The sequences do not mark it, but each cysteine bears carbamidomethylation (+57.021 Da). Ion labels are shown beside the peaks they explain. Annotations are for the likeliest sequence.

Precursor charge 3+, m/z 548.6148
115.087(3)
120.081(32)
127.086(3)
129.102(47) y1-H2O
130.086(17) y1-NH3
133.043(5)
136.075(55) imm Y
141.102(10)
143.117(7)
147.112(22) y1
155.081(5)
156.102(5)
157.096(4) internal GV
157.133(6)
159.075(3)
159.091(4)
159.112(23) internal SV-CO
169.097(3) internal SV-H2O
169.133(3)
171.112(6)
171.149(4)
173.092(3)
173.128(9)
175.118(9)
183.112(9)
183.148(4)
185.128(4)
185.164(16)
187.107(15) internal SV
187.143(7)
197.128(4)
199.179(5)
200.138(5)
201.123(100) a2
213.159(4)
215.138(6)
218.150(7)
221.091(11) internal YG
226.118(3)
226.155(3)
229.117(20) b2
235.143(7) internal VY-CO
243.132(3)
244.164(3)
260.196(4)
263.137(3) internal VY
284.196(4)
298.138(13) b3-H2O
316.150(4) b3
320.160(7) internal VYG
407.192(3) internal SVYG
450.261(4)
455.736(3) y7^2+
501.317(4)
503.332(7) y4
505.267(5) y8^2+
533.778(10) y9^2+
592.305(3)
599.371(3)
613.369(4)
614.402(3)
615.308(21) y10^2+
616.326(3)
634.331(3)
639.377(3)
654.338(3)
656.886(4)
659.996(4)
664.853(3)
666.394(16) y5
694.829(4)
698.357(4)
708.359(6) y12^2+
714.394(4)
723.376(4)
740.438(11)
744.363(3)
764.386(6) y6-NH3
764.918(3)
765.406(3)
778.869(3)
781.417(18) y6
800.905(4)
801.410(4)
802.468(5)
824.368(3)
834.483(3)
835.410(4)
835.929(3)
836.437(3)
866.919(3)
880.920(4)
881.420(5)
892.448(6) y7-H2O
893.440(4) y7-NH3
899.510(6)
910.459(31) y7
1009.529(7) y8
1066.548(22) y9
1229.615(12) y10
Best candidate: DLSVYGVEDYTRVK
Assignment confidence: 99%
Calculated monoisotopic mass: 1642.8203 Da | Mass error: +1.4 ppm | Cleavages seen: 10 of 13 | Measured neutral mass: 1642.823 Da | Residues the ladder does not order: D1-L2, T11-V13

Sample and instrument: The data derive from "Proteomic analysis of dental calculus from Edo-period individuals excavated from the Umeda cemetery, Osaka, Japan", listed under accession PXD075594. Sample details: organism: Homo sapiens; material: dental calculus (archaeological). The peptides come from proteins digested with trypsin. Spectra were recorded on Q Exactive Plus using HCD fragmentation.